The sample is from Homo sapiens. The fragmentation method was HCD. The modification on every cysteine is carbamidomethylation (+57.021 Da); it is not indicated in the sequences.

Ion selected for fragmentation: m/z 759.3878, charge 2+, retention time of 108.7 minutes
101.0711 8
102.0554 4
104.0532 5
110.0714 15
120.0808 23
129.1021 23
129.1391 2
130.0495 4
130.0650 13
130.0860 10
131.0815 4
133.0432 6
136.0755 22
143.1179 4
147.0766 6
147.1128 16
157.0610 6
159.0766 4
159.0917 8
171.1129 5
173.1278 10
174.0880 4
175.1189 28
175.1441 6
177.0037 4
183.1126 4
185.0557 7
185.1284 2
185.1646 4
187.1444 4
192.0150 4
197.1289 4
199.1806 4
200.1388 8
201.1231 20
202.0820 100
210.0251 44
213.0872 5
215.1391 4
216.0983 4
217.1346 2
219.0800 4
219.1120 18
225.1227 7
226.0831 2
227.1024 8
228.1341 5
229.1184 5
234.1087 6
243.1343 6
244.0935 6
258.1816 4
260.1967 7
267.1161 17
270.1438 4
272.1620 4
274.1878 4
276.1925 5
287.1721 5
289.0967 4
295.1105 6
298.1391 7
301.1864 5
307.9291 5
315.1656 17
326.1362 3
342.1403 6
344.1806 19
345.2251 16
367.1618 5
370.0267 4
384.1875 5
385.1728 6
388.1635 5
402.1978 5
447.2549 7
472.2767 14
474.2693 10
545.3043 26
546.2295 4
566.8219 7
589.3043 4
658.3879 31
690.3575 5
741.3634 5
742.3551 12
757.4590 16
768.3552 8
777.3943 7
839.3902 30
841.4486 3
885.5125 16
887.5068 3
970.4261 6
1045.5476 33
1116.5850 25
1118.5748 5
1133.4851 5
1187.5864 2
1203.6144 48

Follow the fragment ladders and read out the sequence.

Precursor m/z 759.3878, charge 2+, neutral mass 1516.761 Da.

The y series goes from the C-terminus, and its starting value is water plus a proton (19.018):
y1 175.1189: +156.1011 = R
y2 274.1878: +99.0689 = V
y3 345.2251: +71.0373 = A
y4 474.2693: +129.0442 = E
y5 545.3043: +71.0350 = A
y6 658.3879: +113.0836 = L/I
y7 757.4590: +99.0711 = V
y8 885.5125: +128.0535 = Q
y9 1045.5476: +160.0351 = C(+57.02)
y10 1116.5850: +71.0374 = A
y11 1203.6144: +87.0294 = S
Difference between MH+ and the last y ion: 314.15 = a gap that could be Q + W

b ions in order from the N-terminus, measured from a proton (1.007):
b2 202.0820: +201.0747 = a gap that could be N + S
b3 315.1656: +113.0836 = L/I
b4 402.1978: +87.0322 = S

That gives (201.0747 Da)LSACQVLAEAVR; these steps do not settle the rest. Each L may be isoleucine.

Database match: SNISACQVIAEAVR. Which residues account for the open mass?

- SN: calculated 201.075, observed 201.0747
Peptide mass: 1516.767 Da (calculated).

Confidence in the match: 90%
Peak annotations: imm Q (101.07); imm E (102.06); imm C(cam) (133.04); a2 (174.09); y1 (175.12); b2-NH3 (185.06); b2 (202.08); ISA internal (272.16); y2 (274.19); a3 (287.17); b3-NH3 (298.14); b3 (315.17); y3 (345.23); b4-H2O (384.19); b4-NH3 (385.17); CQV internal (388.16); b4 (402.20); y4 (474.27); y5 (545.30); y6 (658.39); y7 (757.46); y8 (885.51); y9 (1045.55); y10 (1116.59); y11 (1203.61)